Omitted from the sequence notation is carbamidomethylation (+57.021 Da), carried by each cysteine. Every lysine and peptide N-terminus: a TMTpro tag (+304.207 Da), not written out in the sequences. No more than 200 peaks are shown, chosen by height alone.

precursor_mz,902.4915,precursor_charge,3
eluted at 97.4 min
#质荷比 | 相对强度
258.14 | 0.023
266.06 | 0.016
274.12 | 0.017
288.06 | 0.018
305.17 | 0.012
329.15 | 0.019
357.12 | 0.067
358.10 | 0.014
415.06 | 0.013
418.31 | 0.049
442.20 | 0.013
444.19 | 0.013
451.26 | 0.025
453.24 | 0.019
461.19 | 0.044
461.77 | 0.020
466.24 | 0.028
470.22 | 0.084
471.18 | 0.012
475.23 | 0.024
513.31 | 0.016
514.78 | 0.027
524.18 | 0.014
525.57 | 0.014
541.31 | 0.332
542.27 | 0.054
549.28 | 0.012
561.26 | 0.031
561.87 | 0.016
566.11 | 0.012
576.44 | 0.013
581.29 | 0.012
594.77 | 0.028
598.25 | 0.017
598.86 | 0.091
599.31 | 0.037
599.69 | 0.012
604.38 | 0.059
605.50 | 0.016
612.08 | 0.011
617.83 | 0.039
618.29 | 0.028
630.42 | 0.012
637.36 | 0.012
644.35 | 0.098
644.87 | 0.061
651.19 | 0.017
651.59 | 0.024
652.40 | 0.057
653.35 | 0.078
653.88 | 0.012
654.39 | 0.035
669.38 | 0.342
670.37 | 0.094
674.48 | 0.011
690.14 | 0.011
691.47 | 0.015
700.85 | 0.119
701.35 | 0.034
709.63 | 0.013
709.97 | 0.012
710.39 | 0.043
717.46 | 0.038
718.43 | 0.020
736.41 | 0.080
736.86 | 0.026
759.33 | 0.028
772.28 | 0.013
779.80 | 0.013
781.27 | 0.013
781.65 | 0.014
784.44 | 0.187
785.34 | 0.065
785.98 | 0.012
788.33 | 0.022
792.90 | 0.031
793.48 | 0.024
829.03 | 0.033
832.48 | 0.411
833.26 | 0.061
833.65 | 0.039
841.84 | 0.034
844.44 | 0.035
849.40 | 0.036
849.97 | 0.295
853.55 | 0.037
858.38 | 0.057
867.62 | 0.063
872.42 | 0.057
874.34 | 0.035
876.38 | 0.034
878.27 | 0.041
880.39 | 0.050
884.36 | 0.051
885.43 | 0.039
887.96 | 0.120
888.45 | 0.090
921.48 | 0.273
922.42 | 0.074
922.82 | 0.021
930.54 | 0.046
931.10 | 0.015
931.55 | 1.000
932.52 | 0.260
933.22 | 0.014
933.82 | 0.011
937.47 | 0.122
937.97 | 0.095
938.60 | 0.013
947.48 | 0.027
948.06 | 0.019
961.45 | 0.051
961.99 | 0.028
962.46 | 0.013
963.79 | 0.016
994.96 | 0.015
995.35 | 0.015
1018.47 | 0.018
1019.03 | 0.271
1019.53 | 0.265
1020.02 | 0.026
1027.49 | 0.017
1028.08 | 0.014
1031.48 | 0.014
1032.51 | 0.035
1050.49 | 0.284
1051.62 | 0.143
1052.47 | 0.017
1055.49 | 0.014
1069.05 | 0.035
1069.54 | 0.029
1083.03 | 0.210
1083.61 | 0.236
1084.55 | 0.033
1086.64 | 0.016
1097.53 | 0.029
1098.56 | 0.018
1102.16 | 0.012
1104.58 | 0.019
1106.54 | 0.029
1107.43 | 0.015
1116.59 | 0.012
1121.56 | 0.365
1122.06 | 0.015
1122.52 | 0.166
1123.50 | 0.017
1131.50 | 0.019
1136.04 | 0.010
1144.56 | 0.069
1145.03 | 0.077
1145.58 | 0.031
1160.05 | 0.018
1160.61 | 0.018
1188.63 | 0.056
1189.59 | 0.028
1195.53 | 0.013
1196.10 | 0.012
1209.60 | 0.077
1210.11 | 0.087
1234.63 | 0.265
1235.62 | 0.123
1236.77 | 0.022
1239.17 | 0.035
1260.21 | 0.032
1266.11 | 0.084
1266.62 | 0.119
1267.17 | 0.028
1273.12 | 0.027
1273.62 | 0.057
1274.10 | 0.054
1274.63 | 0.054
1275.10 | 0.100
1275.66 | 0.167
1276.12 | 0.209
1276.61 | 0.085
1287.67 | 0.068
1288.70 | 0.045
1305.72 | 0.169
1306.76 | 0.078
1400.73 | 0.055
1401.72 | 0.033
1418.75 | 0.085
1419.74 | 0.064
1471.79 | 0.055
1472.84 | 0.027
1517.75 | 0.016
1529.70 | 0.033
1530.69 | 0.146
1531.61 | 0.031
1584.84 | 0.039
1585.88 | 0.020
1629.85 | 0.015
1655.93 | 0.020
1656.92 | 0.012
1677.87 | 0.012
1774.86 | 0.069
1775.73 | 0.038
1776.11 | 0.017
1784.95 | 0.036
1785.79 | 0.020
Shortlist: {"LGELDVPCVLALAEHDQPGVIR": "firm"}
Modified residues: only the fixed ones
Chemical formula: C113[13C]7H198N30[15N]2O36S
Monoisotopic mass: 2704.4543 Da
Intensity explained: 55%
Backbone bonds with an ion: 18 of 21
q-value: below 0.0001
Protein: Alpha/beta hydrolase fold (KY5_7104, A0A291QKM5)
Position in protein: 199-220
Explained peaks:
ion	m/z
b1	418.31
b2	475.23
y5	541.31
y5 iso1	542.27
b3	604.38
b3 iso1	605.50
y11(2+)	617.83
y12-H2O(2+) or b9(2+)	644.35
y6-NH3	652.40
y12(2+)	653.35
y6	669.38
y6 iso1	670.37
y13-H2O(2+) or b10(2+)	700.85
b4	717.46
b4 iso1	718.43
b11(2+)	736.41
y7	784.44
y7 iso1	785.34
b12(2+)	792.90
b5	832.48
y16(2+)	887.96
y8	921.48
y8 iso1	922.42
b6	931.55
b6 iso1	932.52
y17(2+)	937.47
b16(2+)	1019.03
y9-H2O	1032.51
y9	1050.49
b17(2+)	1083.03
y10	1121.56
y21(2+)	1144.56
b8	1188.63
b8 iso1	1189.59
b20(2+)	1210.11
y11	1234.63
y11 iso1	1235.62
b21(2+)	1266.62
b9	1287.67
y12	1305.72
y12 iso1	1306.76
b10	1400.73
y13	1418.75
y13 iso1	1419.74
b11	1471.79
b11 iso1	1472.84
b12	1584.84
b12 iso1	1585.88
y16	1774.86
y16 iso1	1775.73
b14	1784.95
b14 iso1	1785.79

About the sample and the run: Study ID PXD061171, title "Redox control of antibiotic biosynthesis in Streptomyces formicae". In terms of species, the sample is from Streptomyces formicae. Proteins were proteolysed with trypsin. Tandem mass spectra were obtained on Orbitrap Eclipse by means of CID fragmentation. Low-resolution MS/MS; allow 0.5 m/z on fragment masses.